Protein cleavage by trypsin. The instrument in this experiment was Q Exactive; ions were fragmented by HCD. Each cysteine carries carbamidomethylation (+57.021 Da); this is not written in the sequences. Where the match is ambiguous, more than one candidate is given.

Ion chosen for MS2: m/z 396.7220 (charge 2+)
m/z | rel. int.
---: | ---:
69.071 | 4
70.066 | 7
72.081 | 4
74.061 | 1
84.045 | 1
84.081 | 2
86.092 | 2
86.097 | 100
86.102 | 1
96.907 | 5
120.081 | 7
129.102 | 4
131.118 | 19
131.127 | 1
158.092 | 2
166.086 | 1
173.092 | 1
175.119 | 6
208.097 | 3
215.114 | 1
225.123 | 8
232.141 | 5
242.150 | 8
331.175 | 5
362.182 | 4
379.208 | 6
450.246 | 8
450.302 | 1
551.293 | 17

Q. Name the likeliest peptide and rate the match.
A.
  IQTAFGR (prob. 99%)

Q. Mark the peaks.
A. 175.119 is y1 | 232.141 is y2 | 379.208 is y3 | 450.246 is y4 | 551.293 is y5 | 242.150 is b2 | 158.092 is y1-NH3 | 215.114 is y2-NH3 | 362.182 is y3-NH3 | 331.175 is y6-H2O^2 | 225.123 is b2-NH3 | 173.092 is internal TA | 74.061 is T immonium | 84.045 is Q-NH3 immonium | 86.097 is L/I immonium | 120.081 is F immonium

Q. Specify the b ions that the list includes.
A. b2.

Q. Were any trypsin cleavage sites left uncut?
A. None present.

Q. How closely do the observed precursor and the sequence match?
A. Computed m/z 396.7218, giving +0.6 ppm error.